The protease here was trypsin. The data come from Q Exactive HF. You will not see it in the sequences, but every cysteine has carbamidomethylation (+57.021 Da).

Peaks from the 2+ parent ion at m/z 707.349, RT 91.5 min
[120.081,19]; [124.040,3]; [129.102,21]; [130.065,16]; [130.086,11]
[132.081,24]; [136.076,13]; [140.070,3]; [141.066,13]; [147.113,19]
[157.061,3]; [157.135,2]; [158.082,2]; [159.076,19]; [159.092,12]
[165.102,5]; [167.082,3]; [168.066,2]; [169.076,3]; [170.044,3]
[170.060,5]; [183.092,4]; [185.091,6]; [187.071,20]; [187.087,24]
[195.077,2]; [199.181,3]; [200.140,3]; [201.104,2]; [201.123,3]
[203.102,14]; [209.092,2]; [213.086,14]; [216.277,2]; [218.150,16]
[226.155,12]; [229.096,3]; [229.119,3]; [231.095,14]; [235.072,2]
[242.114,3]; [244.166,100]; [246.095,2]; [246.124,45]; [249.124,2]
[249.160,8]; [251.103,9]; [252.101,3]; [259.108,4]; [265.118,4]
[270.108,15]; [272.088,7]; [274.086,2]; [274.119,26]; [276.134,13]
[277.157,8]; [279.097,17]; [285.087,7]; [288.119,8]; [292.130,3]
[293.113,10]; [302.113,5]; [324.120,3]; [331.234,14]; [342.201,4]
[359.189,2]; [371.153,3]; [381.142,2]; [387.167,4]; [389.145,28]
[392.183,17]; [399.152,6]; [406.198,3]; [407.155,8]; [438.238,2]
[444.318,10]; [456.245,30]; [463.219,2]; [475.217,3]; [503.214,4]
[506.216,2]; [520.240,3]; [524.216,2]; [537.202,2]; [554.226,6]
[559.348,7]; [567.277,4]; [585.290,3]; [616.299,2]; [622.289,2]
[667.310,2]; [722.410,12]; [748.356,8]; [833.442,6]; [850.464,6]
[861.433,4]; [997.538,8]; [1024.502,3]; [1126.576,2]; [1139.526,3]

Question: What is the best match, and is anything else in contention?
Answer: GETEFQYDILAK
Reliability: secure, 99%

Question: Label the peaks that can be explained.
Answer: {"120.081": "immonium F", "129.102": "y1-H2O", "130.086": "y1-NH3", "136.076": "immonium Y", "147.113": "y1", "159.076": "a2", "187.071": "b2", "200.140": "y2-H2O", "201.123": "y2-NH3", "218.150": "y2", "270.108": "b3-H2O", "288.119": "b3", "331.234": "y3", "342.201": "internal DIL", "392.183": "internal YDI", "399.152": "b4-H2O", "407.155": "internal QYD", "444.318": "y4", "520.240": "internal QYDI", "554.226": "internal FQYD", "559.348": "y5", "722.410": "y6", "833.442": "y7-NH3", "850.464": "y7", "997.538": "y8", "1126.576": "y9"}
Probable co-eluting peptide: SWDYLYEPDPK (2+), giving y2 244.166, b2 274.119, y3 359.189, b3 389.145, y4 456.245, y5 585.290, y6 748.356, y7 861.433, y8 1024.502, y9 1139.526